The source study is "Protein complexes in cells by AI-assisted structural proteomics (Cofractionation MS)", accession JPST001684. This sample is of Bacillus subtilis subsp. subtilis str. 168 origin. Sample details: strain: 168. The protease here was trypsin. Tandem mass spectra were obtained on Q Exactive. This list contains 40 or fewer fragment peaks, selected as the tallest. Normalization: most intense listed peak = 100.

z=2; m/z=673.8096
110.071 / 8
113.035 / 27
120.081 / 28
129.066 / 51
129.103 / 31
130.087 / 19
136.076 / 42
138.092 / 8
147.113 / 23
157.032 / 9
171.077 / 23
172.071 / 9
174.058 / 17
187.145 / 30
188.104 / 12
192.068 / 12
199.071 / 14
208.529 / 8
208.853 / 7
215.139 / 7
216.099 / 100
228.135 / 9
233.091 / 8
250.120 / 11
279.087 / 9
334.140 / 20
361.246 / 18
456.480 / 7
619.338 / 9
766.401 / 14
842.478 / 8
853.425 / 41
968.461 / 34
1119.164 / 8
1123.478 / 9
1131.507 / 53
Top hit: TNYDSFEETIK
Estimated probability: 99%
Monoisotopic mass: 1345.6038 Da | Explained intensity: 57% | Cleavages seen: 7 of 10 | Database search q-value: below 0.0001 | Protein match: Uncharacterized membrane protein YhaH (yhaH, O07516) | Order taken from the database: T1-N2, T9-I10
Ion assignments:
imm(F) 120.081
y1-H2O 129.103
y1-NH3 130.087
imm(Y) 136.076
y1 147.113
int. TI-CO 187.145
a2 188.104
b2-NH3 199.071
int. TI 215.139
b2 216.099
y3 361.246
y5 619.338
y6 766.401
y7 853.425
y8 968.461